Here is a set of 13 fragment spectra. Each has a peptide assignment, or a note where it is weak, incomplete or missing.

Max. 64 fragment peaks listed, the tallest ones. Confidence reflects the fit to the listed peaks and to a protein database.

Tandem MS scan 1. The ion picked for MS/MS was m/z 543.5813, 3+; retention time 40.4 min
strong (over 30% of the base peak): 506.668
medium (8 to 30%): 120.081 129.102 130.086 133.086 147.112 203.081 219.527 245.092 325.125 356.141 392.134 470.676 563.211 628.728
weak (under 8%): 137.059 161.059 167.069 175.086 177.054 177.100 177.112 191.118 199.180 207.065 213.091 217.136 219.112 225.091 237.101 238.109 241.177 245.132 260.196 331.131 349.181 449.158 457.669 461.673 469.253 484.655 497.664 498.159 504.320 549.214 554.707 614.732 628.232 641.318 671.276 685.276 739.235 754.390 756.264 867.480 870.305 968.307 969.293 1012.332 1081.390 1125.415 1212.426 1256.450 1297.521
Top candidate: N[+0.9840]DMIEENDYMILK (doubtful, 35%); else NDMIEENDYMILK isolated at M+1 (doubtful, 15%); else NDMIEEN[+0.9840]DYMILK (doubtful, 10%)
The 1 Da shift has two readings: isotope or deamidation.
Precursor neutral mass: 1627.722 Da
Explained peaks for the leading candidate: 129.102 is y1-H2O, 130.086 is y1-NH3, 147.112 is y1, 260.196 is y2, 504.320 is y4, 1256.450 is b10

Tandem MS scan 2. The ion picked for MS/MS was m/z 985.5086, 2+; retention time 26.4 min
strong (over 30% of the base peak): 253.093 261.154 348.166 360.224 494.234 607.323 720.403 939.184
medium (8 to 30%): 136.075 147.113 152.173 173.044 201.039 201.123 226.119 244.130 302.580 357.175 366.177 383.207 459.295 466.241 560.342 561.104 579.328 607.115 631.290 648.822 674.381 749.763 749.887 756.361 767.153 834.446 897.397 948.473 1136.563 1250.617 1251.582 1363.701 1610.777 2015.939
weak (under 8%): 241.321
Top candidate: not identified
Precursor neutral mass: 1969.003 Da

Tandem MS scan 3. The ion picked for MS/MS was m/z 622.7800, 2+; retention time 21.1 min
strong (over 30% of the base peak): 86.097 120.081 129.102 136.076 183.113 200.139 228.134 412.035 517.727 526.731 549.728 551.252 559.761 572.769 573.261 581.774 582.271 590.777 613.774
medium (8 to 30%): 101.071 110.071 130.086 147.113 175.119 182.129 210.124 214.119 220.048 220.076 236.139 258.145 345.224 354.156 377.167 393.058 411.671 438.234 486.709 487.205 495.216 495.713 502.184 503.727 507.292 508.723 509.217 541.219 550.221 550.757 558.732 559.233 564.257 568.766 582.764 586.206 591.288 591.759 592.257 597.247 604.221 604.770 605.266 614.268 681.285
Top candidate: none found
Precursor neutral mass: 1243.545 Da

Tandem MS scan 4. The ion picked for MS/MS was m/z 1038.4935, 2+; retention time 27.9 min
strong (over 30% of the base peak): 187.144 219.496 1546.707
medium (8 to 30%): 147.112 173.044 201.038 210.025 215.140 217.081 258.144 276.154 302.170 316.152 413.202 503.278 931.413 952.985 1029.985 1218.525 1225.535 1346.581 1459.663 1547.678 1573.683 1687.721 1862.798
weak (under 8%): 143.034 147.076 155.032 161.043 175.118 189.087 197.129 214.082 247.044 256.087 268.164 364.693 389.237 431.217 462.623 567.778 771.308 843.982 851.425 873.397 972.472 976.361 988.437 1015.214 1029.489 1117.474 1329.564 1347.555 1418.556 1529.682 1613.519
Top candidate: TLSEVSIQTEDNYANLEK, carrying a sodium ion in place of a proton (+21.982 Da) at an undetermined site (fairly confident, 90%)
Precursor neutral mass: 2074.972 Da
Explained peaks: 147.112 is y1, 187.144 is a2, 189.087 is int SE-CO, 197.129 is b2-H2O, 215.140 is b2, 217.081 is int SE, 258.144 is y2-H2O, 276.154 is y2, 302.170 is b3, 316.152 is int SEV, 389.237 is y3, 413.202 is b4-H2O, 431.217 is b4, 503.278 is y4, 851.425 is y7, 931.413 is y16++, 988.437 is y8, 1029.489 is precursor-H2O++, 1029.985 is precursor-NH3++, 1117.474 is y9, 1218.525 is y10, 1225.535 is b11, 1329.564 is y11-NH3, 1346.581 is y11, 1459.663 is y12, 1529.682 is y13-NH3, 1546.707 is y13, 1573.683 is b14, 1687.721 is b15

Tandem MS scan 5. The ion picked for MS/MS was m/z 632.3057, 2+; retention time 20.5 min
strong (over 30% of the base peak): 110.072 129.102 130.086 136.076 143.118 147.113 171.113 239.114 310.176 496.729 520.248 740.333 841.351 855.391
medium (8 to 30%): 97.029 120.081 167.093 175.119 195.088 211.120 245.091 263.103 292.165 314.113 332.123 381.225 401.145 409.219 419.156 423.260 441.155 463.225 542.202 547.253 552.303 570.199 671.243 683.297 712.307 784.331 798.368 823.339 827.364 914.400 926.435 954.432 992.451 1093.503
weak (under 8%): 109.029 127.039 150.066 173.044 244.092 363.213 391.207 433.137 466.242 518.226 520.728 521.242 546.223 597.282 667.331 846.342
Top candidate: GITHGMDELYK (confident, 99%)
Modifications: none
Monoisotopic mass: 1262.5965 Da
Share of listed intensity explained: 71%
Precursor neutral mass: 1262.597 Da
Specificity: one end was not made by the enzyme
Explained peaks: 110.072 is immonium H, 129.102 is y1-H2O, 130.086 is y1-NH3, 136.076 is immonium Y, 143.118 is a2, 147.113 is y1, 167.093 is int HG-CO, 171.113 is b2, 195.088 is int HG, 211.120 is int TH-CO, 239.114 is int TH, 292.165 is y2-H2O, 310.176 is y2, 381.225 is a4, 391.207 is b4-H2O, 409.219 is b4, 423.260 is y3, 433.137 is int GMDE, 441.155 is int HGMD, 466.242 is b5, 496.729 is y8++, 547.253 is y9++, 552.303 is y4, 597.282 is b6, 667.331 is y5, 712.307 is b7, 798.368 is y6, 823.339 is b8-H2O, 841.351 is b8, 855.391 is y7, 926.435 is a9, 954.432 is b9, 992.451 is y8, 1093.503 is y9

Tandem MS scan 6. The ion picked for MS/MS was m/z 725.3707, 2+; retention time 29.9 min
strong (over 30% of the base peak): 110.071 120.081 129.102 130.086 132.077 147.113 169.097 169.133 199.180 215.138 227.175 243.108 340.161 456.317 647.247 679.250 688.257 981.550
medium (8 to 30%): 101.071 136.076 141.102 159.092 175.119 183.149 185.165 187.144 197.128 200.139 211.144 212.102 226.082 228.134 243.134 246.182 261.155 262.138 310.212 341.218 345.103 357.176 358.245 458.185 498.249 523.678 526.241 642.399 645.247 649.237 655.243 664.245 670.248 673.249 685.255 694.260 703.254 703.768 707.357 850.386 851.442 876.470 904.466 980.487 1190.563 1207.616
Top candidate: IENIEGIIHFDK + a sodium ion in place of a proton (+21.982 Da) (site open) (fairly confident, 90%)
Precursor neutral mass: 1448.727 Da
Explained peaks: 110.071 is immonium H, 120.081 is immonium F, 129.102 is y1-H2O, 130.086 is y1-NH3, 147.113 is y1, 215.138 is a2, 243.134 is b2, 262.138 is y2, 357.176 is b3, 904.466 is b8, 980.487 is y8, 1190.563 is y10-NH3, 1207.616 is y10

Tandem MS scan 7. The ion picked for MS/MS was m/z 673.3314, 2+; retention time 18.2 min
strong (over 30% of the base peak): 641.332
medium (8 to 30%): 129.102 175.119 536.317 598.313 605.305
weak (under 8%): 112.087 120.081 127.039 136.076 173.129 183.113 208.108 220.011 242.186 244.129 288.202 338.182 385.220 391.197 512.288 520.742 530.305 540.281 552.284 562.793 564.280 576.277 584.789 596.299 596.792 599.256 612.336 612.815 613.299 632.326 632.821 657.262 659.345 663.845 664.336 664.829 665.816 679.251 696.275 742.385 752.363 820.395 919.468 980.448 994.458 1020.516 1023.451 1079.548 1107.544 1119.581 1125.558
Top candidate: IKFEM[+15.9949]EQNLR with a sodium ion in place of a proton (+21.982 Da); the site is not settled (fairly confident, 90%)
Precursor neutral mass: 1344.648 Da
Explained peaks: 112.087 is immonium R-NH3, 120.081 is immonium F, 175.119 is y1, 242.186 is b2, 288.202 is y2, 385.220 is y3-NH3, 512.288 is a4, 530.305 is y4, 540.281 is b4, 641.332 is y5-H2O, 659.345 is y5, 742.385 is y6-CH4SO, 752.363 is b6-CH4SO, 994.458 is b8-CH4SO, 1107.544 is b9-CH4SO

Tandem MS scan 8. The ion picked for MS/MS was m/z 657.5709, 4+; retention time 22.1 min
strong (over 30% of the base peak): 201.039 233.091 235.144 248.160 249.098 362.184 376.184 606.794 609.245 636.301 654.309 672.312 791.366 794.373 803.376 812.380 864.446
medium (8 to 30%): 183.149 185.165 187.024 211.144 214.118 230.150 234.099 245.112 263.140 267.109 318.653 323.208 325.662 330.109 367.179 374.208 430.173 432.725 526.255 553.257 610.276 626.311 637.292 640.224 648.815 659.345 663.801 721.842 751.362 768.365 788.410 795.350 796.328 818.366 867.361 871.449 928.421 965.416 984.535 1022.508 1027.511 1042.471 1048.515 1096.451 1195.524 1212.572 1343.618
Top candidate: SAPPKDDTPIYVMGINHHQYDTK (confident, 99%)
Modifications: none
Monoisotopic mass: 2626.2486 Da
Share of listed intensity explained: 53%
Precursor neutral mass: 2626.254 Da
Specificity: one end was not made by the enzyme
Explained peaks: 183.149 is int PI-CO, 211.144 is int PI, 230.150 is y2-H2O, 235.144 is int YV-CO, 248.160 is y2, 263.140 is int YV, 318.653 is y5-H2O++, 323.208 is int PPK, 374.208 is int PIY, 526.255 is y4, 553.257 is int PPKDD, 606.794 is y10++, 636.301 is y5-H2O, 637.292 is y5-NH3, 654.309 is y5, 663.801 is y11-NH3++, 672.312 is y11++, 721.842 is y12++, 791.366 is y6, 794.373 is b8-H2O, 795.350 is b8-NH3, 803.376 is y13++, 812.380 is b8, 928.421 is y7, 1022.508 is b10, 1042.471 is y8, 1212.572 is y10, 1343.618 is y11

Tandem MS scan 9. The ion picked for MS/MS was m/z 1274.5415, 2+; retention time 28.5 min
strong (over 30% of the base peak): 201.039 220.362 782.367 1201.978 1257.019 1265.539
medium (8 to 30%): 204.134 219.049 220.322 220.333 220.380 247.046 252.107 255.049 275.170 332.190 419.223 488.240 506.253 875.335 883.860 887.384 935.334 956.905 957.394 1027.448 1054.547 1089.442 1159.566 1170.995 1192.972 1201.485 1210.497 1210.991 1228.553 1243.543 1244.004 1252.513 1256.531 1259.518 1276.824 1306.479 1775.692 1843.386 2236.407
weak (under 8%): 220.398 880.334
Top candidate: EIETYHNLLEGGQEDFESSGAGK plus a calcium ion in place of two protons (+37.947 Da), site not determined (fairly confident, 90%)
Precursor neutral mass: 2547.068 Da
Explained peaks: 204.134 is y2, 275.170 is y3, 332.190 is y4, 419.223 is y5, 488.240 is y6-H2O, 506.253 is y6, 782.367 is y8, 875.335 is b15-NH3++, 883.860 is b15++, 887.384 is b7, 935.334 is y9, 956.905 is y18++, 957.394 is b16++, 1192.972 is b22-NH3++, 1201.485 is b22++, 1201.978 is b22++ M+1, 1265.539 is precursor-H2O++, 1306.479 is y13

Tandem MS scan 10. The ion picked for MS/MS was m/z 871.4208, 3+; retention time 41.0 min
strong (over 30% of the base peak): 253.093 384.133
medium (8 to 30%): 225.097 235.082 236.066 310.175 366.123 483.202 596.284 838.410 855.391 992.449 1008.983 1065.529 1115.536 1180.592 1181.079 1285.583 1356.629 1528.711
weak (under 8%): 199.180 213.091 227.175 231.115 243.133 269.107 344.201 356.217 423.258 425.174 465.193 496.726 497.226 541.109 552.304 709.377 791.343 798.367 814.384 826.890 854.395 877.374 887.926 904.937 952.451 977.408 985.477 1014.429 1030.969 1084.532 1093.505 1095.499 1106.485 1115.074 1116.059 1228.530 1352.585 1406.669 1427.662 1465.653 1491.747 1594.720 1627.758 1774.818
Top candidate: unidentified
Precursor neutral mass: 2611.241 Da

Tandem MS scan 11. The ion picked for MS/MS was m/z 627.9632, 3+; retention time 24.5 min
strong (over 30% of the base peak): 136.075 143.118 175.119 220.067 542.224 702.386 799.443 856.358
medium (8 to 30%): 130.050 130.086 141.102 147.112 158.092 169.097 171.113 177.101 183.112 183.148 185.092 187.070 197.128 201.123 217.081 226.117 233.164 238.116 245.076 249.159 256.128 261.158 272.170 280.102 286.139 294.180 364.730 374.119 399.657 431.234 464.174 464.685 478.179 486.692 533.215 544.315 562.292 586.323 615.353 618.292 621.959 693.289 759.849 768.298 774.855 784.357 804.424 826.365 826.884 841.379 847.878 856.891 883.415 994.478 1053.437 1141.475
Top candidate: GIYSYGFEKPSAIQQR with a calcium ion in place of two protons (+37.947 Da); the site is not settled (fairly confident, 90%)
Precursor neutral mass: 1880.868 Da
Explained peaks: 136.075 is immonium Y, 143.118 is a2, 158.092 is y1-NH3, 171.113 is b2, 175.119 is y1, 185.092 is int PS, 238.116 is int PSA-H2O, 256.128 is int PSA, 431.234 is y3, 533.215 is b9-H2O++, 542.224 is b9++, 544.315 is y4, 615.353 is y5, 621.959 is precursor-H2O+++, 702.386 is y6, 774.855 is y13++, 799.443 is y7, 847.878 is y14-NH3++

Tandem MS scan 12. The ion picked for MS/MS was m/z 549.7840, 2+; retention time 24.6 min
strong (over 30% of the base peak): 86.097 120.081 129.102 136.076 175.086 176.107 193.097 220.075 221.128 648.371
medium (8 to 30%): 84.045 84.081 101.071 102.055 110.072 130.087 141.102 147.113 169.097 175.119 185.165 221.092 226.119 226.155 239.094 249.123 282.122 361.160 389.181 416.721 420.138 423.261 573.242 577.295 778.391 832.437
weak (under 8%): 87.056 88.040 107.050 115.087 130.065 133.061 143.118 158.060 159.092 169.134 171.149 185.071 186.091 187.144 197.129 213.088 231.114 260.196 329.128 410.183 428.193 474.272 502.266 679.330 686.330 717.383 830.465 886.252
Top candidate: GYVVC[+57.0215]C[+57.0215]VLK isolated at M+1 (leaning, 70%)
Precursor neutral mass: 1097.553 Da (M+1 peak)
Explained peaks: 84.081 is immonium K-NH3, 86.097 is immonium L/I, 129.102 is y1-H2O, 130.087 is y1-NH3, 136.076 is immonium Y, 147.113 is y1, 193.097 is a2, 221.092 is b2, 260.196 is y2, 420.138 is int VC[+57.0215]C[+57.0215], 502.266 is y4-NH3, 679.330 is y5, 778.391 is y6

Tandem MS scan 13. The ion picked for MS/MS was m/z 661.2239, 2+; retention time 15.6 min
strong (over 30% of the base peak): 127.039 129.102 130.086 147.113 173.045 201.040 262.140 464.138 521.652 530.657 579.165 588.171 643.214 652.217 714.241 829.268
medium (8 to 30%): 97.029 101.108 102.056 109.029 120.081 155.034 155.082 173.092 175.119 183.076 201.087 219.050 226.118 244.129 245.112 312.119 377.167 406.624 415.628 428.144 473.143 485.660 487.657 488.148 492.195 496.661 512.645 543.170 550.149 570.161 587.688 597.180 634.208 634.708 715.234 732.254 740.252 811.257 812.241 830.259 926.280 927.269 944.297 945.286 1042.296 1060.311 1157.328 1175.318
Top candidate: no confident match
Precursor neutral mass: 1320.433 Da

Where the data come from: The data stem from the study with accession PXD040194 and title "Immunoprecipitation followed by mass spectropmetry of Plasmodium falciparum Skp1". In terms of species, the sample is from Plasmodium falciparum 3D7. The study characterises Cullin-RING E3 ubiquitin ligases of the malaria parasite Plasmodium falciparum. enzyme=trypsin. Instrument: Q Exactive HF (fragmentation by HCD).